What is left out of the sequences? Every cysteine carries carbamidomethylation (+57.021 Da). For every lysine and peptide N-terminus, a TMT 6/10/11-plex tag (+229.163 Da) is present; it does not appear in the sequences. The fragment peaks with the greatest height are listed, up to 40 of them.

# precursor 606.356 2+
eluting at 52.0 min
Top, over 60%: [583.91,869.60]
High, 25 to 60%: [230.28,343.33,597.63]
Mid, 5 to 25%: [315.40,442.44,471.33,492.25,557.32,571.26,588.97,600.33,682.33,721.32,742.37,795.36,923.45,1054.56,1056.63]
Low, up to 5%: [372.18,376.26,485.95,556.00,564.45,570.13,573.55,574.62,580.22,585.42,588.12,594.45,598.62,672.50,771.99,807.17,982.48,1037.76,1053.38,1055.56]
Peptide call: LPNGALQNR
Match confidence: 98%
Modified residues: only the fixed ones
Molecular formula: C49[13C]4H91N16[15N]O15
Calculated monoisotopic mass: 1210.6985 Da
Backbone bonds with an ion: 4 of 8
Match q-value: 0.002
Source protein: Calmodulin-regulated spectrin-associated protein 2 (Camsap2, Q8C1B1)
Protein positions: 504-512
Fragment assignments:
315.40	a1
343.33	b1
597.63	precursor-H2O++
682.33	b5
795.36	b6
869.60	y8
923.45	b7

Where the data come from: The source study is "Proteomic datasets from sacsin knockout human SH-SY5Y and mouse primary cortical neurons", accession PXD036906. This sample is of Mus musculus origin. Digestion: trypsin. Fragmentation method: CID. MS2 resolution: low (0.5 m/z tolerance).